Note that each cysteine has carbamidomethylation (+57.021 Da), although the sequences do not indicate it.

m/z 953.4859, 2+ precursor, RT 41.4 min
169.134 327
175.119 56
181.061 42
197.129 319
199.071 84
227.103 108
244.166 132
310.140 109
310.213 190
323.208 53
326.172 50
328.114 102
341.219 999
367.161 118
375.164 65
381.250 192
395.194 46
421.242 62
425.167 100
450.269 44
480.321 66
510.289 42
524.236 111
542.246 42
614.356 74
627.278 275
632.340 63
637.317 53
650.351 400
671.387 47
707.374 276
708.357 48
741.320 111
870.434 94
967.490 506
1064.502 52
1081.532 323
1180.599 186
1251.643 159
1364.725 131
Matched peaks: 244.166 is y(2)+ +PK, 341.219 is y(3)+ +P, 650.351 is y(6)+ +PPD, 707.374 is y(7)+ +G, 870.434 is y(8)+ +Y, 967.490 is y(9)+ +P, 1081.532 is y(10)+ +N, 1180.599 is y(11)+ +V, 1251.643 is y(12)+ +A, 1364.725 is y(13)+ +L, 542.246 is b(5)+, 323.208 is y(3)-H2O+, 632.340 is y(6)-H2O+, 1064.502 is y(10)-NH3+, 199.071 is b(2)-H2O+, 328.114 is b(3)-H2O+, 425.167 is b(4)-H2O+, 524.236 is b(5)-H2O+, 637.317 is b(6)-H2O+, 708.357 is b(7)-H2O+, 169.134 is int(PV-CO), 197.129 is int(PV), 227.103 is int(EP), 310.140 is int(PPD), 310.213 is int(PVL), 326.172 is int(EPV), 367.161 is int(GPPD), 375.164 is int(NPY), 381.250 is int(PVLA), 480.321 is int(PVLAV), 627.278 is int(PYGPPD)
Candidate: ESEPVLAVNPYGPPDPPK (confident, 99%)
Mods: none
Chemical formula: C87H132N20O28
Mass error: +2.8 ppm
Bonds covered: 10 of 17
Stretches of unproven order: E1-V5, P13-D15, P17-K18

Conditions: Sample organism: Homo sapiens. Recorded for this sample: clinical group: histologically normal; time: adult; material: esophagus; extract: basic reversed-phase peptide fractionation; method: basic reversed-phase fractionation, LTQ Orbitrap Velos; fraction: 02. Ion dissociation was performed by HCD.